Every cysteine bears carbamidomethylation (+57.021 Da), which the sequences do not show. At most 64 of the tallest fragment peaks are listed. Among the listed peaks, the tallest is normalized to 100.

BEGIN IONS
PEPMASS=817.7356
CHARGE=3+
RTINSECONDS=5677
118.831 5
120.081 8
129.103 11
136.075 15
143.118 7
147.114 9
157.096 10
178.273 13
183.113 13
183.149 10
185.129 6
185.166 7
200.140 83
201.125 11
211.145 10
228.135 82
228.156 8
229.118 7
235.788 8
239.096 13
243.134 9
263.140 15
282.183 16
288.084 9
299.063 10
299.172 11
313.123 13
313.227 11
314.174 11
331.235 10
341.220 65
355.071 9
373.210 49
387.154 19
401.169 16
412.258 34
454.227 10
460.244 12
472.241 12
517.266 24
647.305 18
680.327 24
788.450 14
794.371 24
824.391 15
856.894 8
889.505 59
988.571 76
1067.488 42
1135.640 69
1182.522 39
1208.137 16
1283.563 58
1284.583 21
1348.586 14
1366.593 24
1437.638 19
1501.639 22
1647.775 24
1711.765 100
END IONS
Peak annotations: 147.114 = y1+ +K | 373.210 = y3+ +PE | 460.244 = y4+ +S | 517.266 = y5+ +G | 680.327 = y6+ +Y | 794.371 = y7+ +N | 454.227 = y8++ +L | 1067.488 = y9+ +C | 1182.522 = y10+ +D | 1283.563 = y11+ +T | 1501.639 = y13+ +AM(ox) | 1711.765 = y15+ +PL | 228.135 = b2+ +NL | 341.220 = b3+ +I | 412.258 = b4+ +A | 129.103 = y1-H2O+ | 1366.593 = y12-CH4SO+ | 1437.638 = y13-CH4SO+ | 1647.775 = y15-CH4SO+ | 200.140 = a2+ | 313.227 = a3+ | 157.096 = int(VG) | 183.149 = int(PL-CO) | 185.129 = int(IA) | 211.145 = int(PL) | 282.183 = int(PLA) | 299.172 = int(AVGA) | 136.075 = immonium Y
Shortlist:
  NLIAVGATPLAM(ox)TDCLNYGSPEK (confidence 0.99)
Formula: C105H171N27O36S2 | Mass error: +1.2 ppm | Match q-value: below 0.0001 | Source protein: Phosphoribosylformylglycinamidine synthase subunit PurL (purL, P65900) | Location: 482-504 | Measured neutral mass: 2450.185 Da | Stretches of unproven order: N1-L2, V5-T8, P9-L10, A11-M12, P21-E22

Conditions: The sample was taken from Staphylococcus aureus. Proteins were digested with trypsin. The peptides were measured on Orbitrap Fusion Lumos.